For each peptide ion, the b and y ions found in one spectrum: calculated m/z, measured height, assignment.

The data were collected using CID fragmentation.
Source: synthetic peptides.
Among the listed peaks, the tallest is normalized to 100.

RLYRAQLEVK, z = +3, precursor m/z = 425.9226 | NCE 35
515.7933 [100] [b(8)++]
565.3275 [27] [b(9)++]
246.1812 [22] [y(2)]
451.2720 [5] [b(7)++]
147.1128 [5] [y(1)]
589.3569 [3] [b(4)]
394.7299 [2] [b(6)++]
560.3297 [1] [y(9)++]
295.1821 [1] [b(4)++]
488.3079 [1] [y(4)]
270.1924 [1] [b(2)]
375.2238 [1] [y(3)]
433.2558 [1] [b(3)]
687.4036 [1] [y(6)]
616.3665 [1] [y(5)]
330.7007 [1] [b(5)++]
344.2054 [1] [y(6)++]
660.3940 [1] [b(5)]
901.5366 [1] [b(7)]
1030.5792 [1] [b(8)]
422.2560 [1] [y(7)++]
788.4526 [1] [b(6)]
217.1315 [1] [b(3)++]
1129.6477 [1] [b(9)]

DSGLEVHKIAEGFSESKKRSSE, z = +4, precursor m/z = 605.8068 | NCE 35
740.0536 [100] [y(20)+++]
683.3517 [65] [y(18)+++]
721.0464 [63] [y(19)+++]
721.3495 [63] [y(13)++]
685.8309 [34] [y(12)++]
640.3376 [33] [y(17)+++]
777.8915 [32] [y(14)++]
411.2274 [24] [y(7)++]
621.3097 [24] [y(11)++]
561.6284 [19] [y(15)+++]
592.7990 [15] [y(10)++]
734.4155 [14] [y(6)]
841.9390 [14] [y(15)++]
769.0643 [13] [y(21)+++]
800.3861 [8] [b(15)++]
490.2640 [8] [b(9)++]
525.7825 [8] [b(10)++]
590.3038 [7] [b(11)++]
481.2354 [7] [y(13)+++]
518.9301 [7] [y(14)+++]
519.2647 [7] [y(9)++]
490.9123 [6] [b(14)+++]
910.4685 [5] [y(16)++]
202.7784 [5] [y(5)+++]
203.0663 [5] [b(2)]
502.2144 [5] [b(5)]
866.4366 [4] [b(8)]
260.0877 [4] [b(3)]
478.2256 [4] [y(4)]
562.9372 [4] [b(16)+++]
738.3417 [4] [b(7)]
373.1718 [4] [b(4)]
758.3889 [3] [b(21)+++]
692.3488 [3] [b(13)++]
433.7220 [2] [b(8)++]
327.1784 [2] [b(9)+++]
821.4476 [2] [y(7)]
843.9021 [2] [b(16)++]
412.8788 [2] [b(12)+++]
735.8648 [2] [b(14)++]
729.3782 [2] [b(20)+++]
700.3675 [2] [b(19)+++]
1037.5222 [1] [y(9)]
393.8717 [1] [b(11)+++]
346.5122 [1] [y(9)+++]
648.3338 [1] [b(18)+++]
618.8146 [1] [b(12)++]
303.6639 [1] [y(5)++]
457.5564 [1] [y(12)+++]
950.4902 [1] [y(8)]
1024.5240 [1] [y(18)++]
960.0027 [1] [y(17)++]
475.7487 [1] [y(8)++]
367.7114 [1] [y(6)++]
907.9496 [1] [b(17)++]
1050.5579 [1] [b(10)]
414.5422 [1] [y(11)+++]
235.0925 [1] [y(2)]
979.5208 [1] [b(9)]
395.5350 [1] [y(10)+++]
606.3206 [1] [y(5)]
322.1245 [1] [y(3)]
1241.6121 [1] [y(11)]
1179.6005 [1] [b(11)]
971.9971 [1] [b(18)++]
317.5016 [1] [y(8)+++]
1093.5636 [1] [b(20)++]
1554.7759 [1] [y(14)]
1184.5906 [1] [y(10)]
601.2828 [1] [b(6)]

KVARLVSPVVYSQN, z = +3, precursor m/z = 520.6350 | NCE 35
714.4221 [100] [b(13)++]
606.8768 [65] [b(11)++]
650.3928 [16] [b(12)++]
475.8109 [13] [b(9)++]
511.2147 [11] [y(4)]
348.1514 [8] [y(3)]
525.3452 [4] [b(10)++]
610.2831 [3] [y(5)]
667.4614 [2] [b(6)]
261.1194 [1] [y(2)]
716.4014 [1] [y(13)++]
377.7503 [1] [b(7)++]
455.3089 [1] [b(4)]
334.2343 [1] [b(6)++]
568.3929 [1] [b(5)]
754.4934 [1] [b(7)]
950.6146 [1] [b(9)]
426.2767 [1] [b(8)++]
228.1581 [1] [b(4)++]
228.1707 [1] [b(2)]
806.4043 [1] [y(7)]
299.2078 [1] [b(3)]
893.4363 [1] [y(8)]
709.3515 [1] [y(6)]
1049.6830 [1] [b(10)]
851.5461 [1] [b(8)]

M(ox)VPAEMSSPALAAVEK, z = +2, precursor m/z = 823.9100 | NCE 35
700.8582 [100] [y(14)++]
1400.7090 [20] [y(14)]
972.5360 [11] [y(10)]
1103.5765 [9] [y(11)]
798.4720 [8] [y(8)]
885.5040 [7] [y(9)]
675.2841 [5] [b(6)]
1232.6191 [4] [y(12)]
544.2436 [3] [b(5)]
762.3161 [3] [b(7)]
517.2980 [2] [y(5)]
849.3481 [2] [b(8)]
446.2609 [2] [y(4)]
1201.5592 [2] [b(12)]
1130.5221 [1] [b(11)]
247.1111 [1] [b(2)]
1272.5963 [1] [b(13)]
1371.6647 [1] [b(14)]
375.2238 [1] [y(3)]
630.3821 [1] [y(6)]
415.2010 [1] [b(4)]
1303.6562 [1] [y(13)]
750.3923 [1] [y(15)++]
1500.7073 [1] [b(15)]
616.8132 [1] [y(12)++]
276.1554 [1] [y(2)]
1017.4380 [1] [b(10)]
1499.7775 [1] [y(15)]
344.1638 [1] [b(3)]
443.2556 [1] [y(9)++]
652.3317 [1] [y(13)++]
552.2919 [1] [y(11)++]
946.4009 [1] [b(9)]

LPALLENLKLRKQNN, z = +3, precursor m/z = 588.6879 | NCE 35
777.4597 [100] [y(13)++]
825.9861 [52] [y(14)++]
741.9412 [39] [y(12)++]
685.3992 [19] [y(11)++]
816.5014 [14] [b(14)++]
628.8571 [10] [y(10)++]
507.3144 [8] [y(8)++]
553.3526 [7] [b(10)++]
282.1812 [7] [b(3)]
508.3493 [5] [b(5)]
395.2653 [5] [b(4)]
211.1441 [5] [b(2)]
759.4799 [4] [b(13)++]
772.4424 [2] [y(6)]
695.4507 [2] [b(12)++]
751.4349 [2] [b(7)]
496.8106 [2] [b(9)++]
503.2572 [2] [y(4)]
450.7723 [1] [y(7)++]
631.4032 [1] [b(11)++]
659.3583 [1] [y(5)]
375.1623 [1] [y(3)]
637.3920 [1] [b(6)]
864.5189 [1] [b(8)]
992.6139 [1] [b(9)]
900.5374 [1] [y(7)]
247.1037 [1] [y(2)]
330.1828 [1] [y(5)++]
252.1323 [1] [y(4)++]
1013.6215 [1] [y(8)]
1256.7069 [1] [y(10)]
1127.6643 [1] [y(9)]
1105.6980 [1] [b(10)]

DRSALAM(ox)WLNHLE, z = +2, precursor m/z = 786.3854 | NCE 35
712.8588 [100] [b(12)++]
656.3168 [56] [b(11)++]
728.8719 [27] [y(12)++]
1174.5674 [26] [b(10)]
1060.5244 [23] [b(9)]
761.3610 [12] [b(7)]
947.4404 [10] [b(8)]
625.3304 [9] [y(5)]
614.3256 [9] [b(6)]
398.2034 [9] [y(3)]
512.2463 [9] [y(4)]
811.4097 [9] [y(6)]
543.2885 [8] [b(5)]
1311.6262 [6] [b(11)]
1029.4822 [6] [y(8)]
958.4451 [4] [y(7)]
261.1445 [2] [y(2)]
515.2448 [2] [y(8)++]
430.2045 [2] [b(4)]
587.7873 [2] [b(10)++]
1142.5663 [2] [y(9)]
1300.6354 [2] [y(11)]
607.3054 [2] [y(10)++]
1213.6034 [1] [y(10)]
272.1353 [1] [b(2)]
650.8214 [1] [y(11)++]
530.7659 [1] [b(9)++]
359.1674 [1] [b(3)]
474.2238 [1] [b(8)++]
479.7262 [1] [y(7)++]
381.1842 [1] [b(7)++]
406.2085 [1] [y(6)++]
1424.7103 [1] [b(12)]
1456.7366 [1] [y(12)]

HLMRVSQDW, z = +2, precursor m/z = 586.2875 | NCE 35
484.2426 [100] [b(8)++]
921.4247 [46] [y(7)]
251.1503 [22] [b(2)]
1034.5088 [15] [y(8)]
852.4509 [10] [b(7)]
426.7291 [10] [b(7)++]
790.3842 [7] [y(6)]
967.4778 [7] [b(8)]
637.3603 [6] [b(5)]
320.1241 [5] [y(2)]
538.2919 [5] [b(4)]
724.3923 [3] [b(6)]
448.1827 [3] [y(3)]
535.2147 [2] [y(4)]
634.2831 [2] [y(5)]
205.0972 [2] [y(1)]
362.6998 [1] [b(6)++]
382.1907 [1] [b(3)]
319.1838 [1] [b(5)++]
395.6957 [1] [y(6)++]
461.2160 [1] [y(7)++]

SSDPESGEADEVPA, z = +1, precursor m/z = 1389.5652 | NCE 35
1203.4647 [100] [b(12)]
1104.3964 [7] [b(11)]
1100.4742 [2] [y(11)]
975.3538 [2] [b(10)]
860.3268 [2] [b(9)]
1300.5176 [1] [b(13)]
789.2897 [1] [b(8)]
601.2828 [1] [y(6)]
603.2256 [1] [b(6)]
660.2471 [1] [b(7)]
874.3788 [1] [y(9)]
516.1936 [1] [b(5)]
730.3254 [1] [y(7)]
1215.5012 [1] [y(12)]
1003.4214 [1] [y(10)]
415.2187 [1] [y(4)]
787.3469 [1] [y(8)]

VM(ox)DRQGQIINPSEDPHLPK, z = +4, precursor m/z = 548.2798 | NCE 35
529.2766 [100] [b(9)++]
510.2614 [81] [y(9)++]
586.2980 [53] [b(10)++]
296.1843 [43] [y(5)++]
567.2829 [43] [y(10)++]
648.6693 [37] [y(17)+++]
472.7346 [36] [b(8)++]
680.3670 [30] [y(12)++]
835.4308 [30] [y(7)]
697.6811 [30] [y(18)+++]
416.1925 [30] [b(7)++]
416.2191 [30] [y(11)+++]
591.3613 [28] [y(5)]
623.8250 [28] [y(11)++]
515.6071 [26] [y(14)+++]
649.6511 [25] [b(17)+++]
244.1656 [19] [y(2)]
678.3405 [19] [b(12)++]
703.3192 [19] [b(6)]
706.3882 [18] [y(6)]
800.3752 [18] [b(14)++]
831.3777 [17] [b(7)]
518.2391 [13] [b(4)]
1019.5156 [13] [y(9)]
558.2933 [13] [y(15)+++]
944.4619 [12] [b(8)]
357.2496 [12] [y(3)]
453.9138 [11] [y(12)+++]
1171.5889 [10] [b(10)]
744.3963 [10] [y(13)++]
494.3085 [9] [y(4)]
1057.5459 [8] [b(9)]
247.1111 [7] [b(2)]
352.1632 [7] [b(6)++]
353.6978 [7] [y(6)++]
610.3270 [6] [y(16)+++]
340.5101 [6] [y(9)+++]
611.9565 [6] [b(16)+++]
362.1380 [6] [b(3)]
646.2977 [5] [b(5)]
247.6579 [5] [y(4)++]
418.2191 [5] [y(7)++]
922.4629 [4] [y(8)]
323.6525 [4] [b(5)++]
378.5244 [4] [y(10)+++]
1133.5586 [3] [y(10)]
236.1343 [3] [y(6)+++]
917.4310 [1] [b(16)++]
197.7919 [1] [y(5)+++]
279.1485 [1] [y(7)+++]
1022.4995 [1] [b(18)++]
179.1284 [1] [y(3)++]
165.4410 [1] [y(4)+++]
914.9869 [1] [y(16)++]
972.5003 [1] [y(17)++]

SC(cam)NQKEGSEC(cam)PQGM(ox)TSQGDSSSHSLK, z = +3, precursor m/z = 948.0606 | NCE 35
831.8730 [100] [y(16)++]
911.8884 [79] [y(17)++]
917.4323 [72] [y(9)]
1180.4358 [51] [b(10)]
745.3839 [39] [y(7)]
1020.4051 [34] [b(9)]
1132.5229 [32] [y(11)]
1233.5706 [31] [y(12)]
1048.4364 [29] [y(20)++]
719.3174 [24] [y(14)++]
1049.3989 [24] [b(19)++]
747.3090 [22] [b(6)]
1177.0051 [20] [y(22)++]
855.8295 [20] [b(15)++]
1437.6274 [18] [y(14)]
1248.4764 [17] [b(23)++]
899.3455 [17] [b(16)++]
1291.9924 [15] [b(24)++]
891.3625 [14] [b(8)]
1405.5471 [14] [b(12)]
860.4108 [14] [y(8)]
1045.4908 [13] [y(10)]
805.3056 [12] [b(14)++]
571.3198 [11] [y(5)]
490.1714 [10] [b(4)]
804.3305 [10] [b(7)]
617.2889 [7] [y(12)++]
658.3519 [7] [y(6)]
1019.9257 [6] [y(19)++]
703.2772 [6] [b(12)++]
347.2289 [5] [y(3)]
618.2664 [5] [b(5)]
991.8855 [5] [b(18)++]
1241.0344 [5] [y(23)++]
1179.9470 [5] [b(22)++]
566.7651 [4] [y(11)++]
484.2878 [4] [y(4)]
1380.6060 [4] [y(13)]
1092.9149 [4] [b(20)++]
783.3467 [4] [y(15)++]
1609.6040 [3] [b(14)]
590.7215 [2] [b(10)++]
1565.6860 [2] [y(15)]
1462.5686 [2] [b(13)]
963.3748 [2] [b(17)++]
1662.7388 [2] [y(16)]
1136.4310 [2] [b(21)++]
1378.0713 [2] [y(25)++]
731.7879 [2] [b(13)++]
639.2479 [2] [b(11)++]
362.1129 [1] [b(3)]
374.1581 [1] [b(6)++]
1797.6837 [1] [b(16)]
523.2491 [1] [y(10)++]
1925.7422 [1] [b(17)]
446.1849 [1] [b(8)++]
373.1956 [1] [y(7)++]
1982.7637 [1] [b(18)]

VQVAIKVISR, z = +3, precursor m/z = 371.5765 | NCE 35
443.2976 [100] [y(8)++]
507.3269 [30] [y(9)++]
228.1343 [15] [b(2)]
393.7634 [13] [y(7)++]
474.3035 [5] [y(4)]
262.1510 [4] [y(2)]
511.3239 [3] [b(5)]
327.2027 [3] [b(3)]
175.1190 [3] [y(1)]
301.7029 [3] [y(5)++]
358.2449 [2] [y(6)++]
237.6554 [2] [y(4)++]
375.2350 [2] [y(3)]
320.2130 [1] [b(6)++]
602.3984 [1] [y(5)]
398.2398 [1] [b(4)]
426.2893 [1] [b(8)++]
639.4188 [1] [b(6)]
188.1212 [1] [y(3)++]
715.4825 [1] [y(6)]
738.4872 [1] [b(7)]
851.5713 [1] [b(8)]
131.5791 [1] [y(2)++]
786.5196 [1] [y(7)]

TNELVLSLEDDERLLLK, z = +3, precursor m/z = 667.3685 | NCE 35
893.0038 [100] [y(15)++]
828.4825 [65] [y(14)++]
771.9405 [47] [y(13)++]
722.4063 [41] [y(12)++]
950.0253 [7] [y(16)++]
345.1405 [7] [b(3)]
622.3483 [7] [y(10)++]
458.2245 [6] [b(4)]
216.0979 [6] [b(2)]
557.2930 [5] [b(5)]
565.8062 [2] [y(9)++]
642.4661 [1] [y(5)]
386.2580 [1] [y(6)++]
886.5356 [1] [y(7)]
501.2849 [1] [y(8)++]
443.7715 [1] [y(7)++]
1001.5626 [1] [y(8)]
771.5087 [1] [y(6)]
870.4931 [1] [b(8)]
870.9543 [1] [b(15)++]
757.4091 [1] [b(7)]
260.1969 [1] [y(2)]
927.4964 [1] [b(16)++]
1130.6052 [1] [y(9)]
814.4123 [1] [b(14)++]
486.3650 [1] [y(4)]
373.2809 [1] [y(3)]
1114.5626 [1] [b(10)]
321.7367 [1] [y(5)++]
1229.5896 [1] [b(11)]
999.5357 [1] [b(9)]
670.3770 [1] [b(6)]
1358.6322 [1] [b(12)]
1330.7213 [1] [y(11)]
1243.6892 [1] [y(10)]
1443.8053 [1] [y(12)]
187.1441 [1] [y(3)++]

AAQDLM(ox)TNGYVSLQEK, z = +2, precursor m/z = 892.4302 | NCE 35
604.3301 [100] [y(5)]
1138.5739 [49] [y(10)]
703.3985 [42] [y(6)]
1285.6093 [39] [y(11)]
923.4833 [36] [y(8)]
1180.5303 [35] [b(11)]
1037.5262 [31] [y(9)]
821.3931 [28] [y(14)++]
861.3771 [24] [b(8)]
866.4618 [19] [y(7)]
517.2980 [17] [y(4)]
386.1670 [15] [b(4)]
404.2140 [15] [y(3)]
1380.6464 [13] [b(13)]
646.2865 [13] [b(6)]
1267.5624 [12] [b(12)]
1081.4619 [12] [b(10)]
1513.7203 [12] [y(13)]
1398.6934 [11] [y(12)]
499.2511 [10] [b(5)]
747.3342 [9] [b(7)]
1508.7050 [8] [b(14)]
856.9116 [7] [y(15)++]
1637.7476 [5] [b(15)]
276.1554 [3] [y(2)]
918.3986 [3] [b(9)]
699.8503 [3] [y(12)++]
643.3083 [2] [y(11)++]
757.3638 [1] [y(13)++]
271.1401 [1] [b(3)]
519.2667 [1] [y(9)++]
462.2453 [1] [y(8)++]

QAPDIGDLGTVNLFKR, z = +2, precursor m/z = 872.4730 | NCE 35
772.9252 [100] [y(14)++]
666.8853 [47] [y(12)++]
1047.6310 [37] [y(9)]
1219.6793 [24] [y(11)]
934.5469 [17] [y(8)]
1332.7634 [11] [y(12)]
808.4437 [10] [y(15)++]
610.3433 [8] [y(11)++]
677.4093 [8] [y(5)]
1544.8431 [7] [y(14)]
776.4777 [6] [y(6)]
697.3151 [5] [b(7)]
1162.6578 [5] [y(10)]
524.3191 [5] [y(9)++]
450.2823 [5] [y(3)]
525.2667 [4] [b(5)]
724.3988 [4] [y(13)++]
810.3992 [3] [b(8)]
877.5254 [3] [y(7)]
1569.8271 [3] [b(15)]
563.3664 [2] [y(4)]
582.2882 [2] [b(6)]
412.1827 [2] [b(4)]
581.8326 [1] [y(10)++]
1615.8802 [1] [y(15)]
968.4683 [1] [b(10)]
785.4172 [1] [b(15)++]
1067.5367 [1] [b(11)]
303.2139 [1] [y(2)]
1181.5797 [1] [b(12)]
1294.6637 [1] [b(13)]
1441.7322 [1] [b(14)]
1447.7904 [1] [y(13)]
297.1557 [1] [b(3)]
867.4207 [1] [b(9)]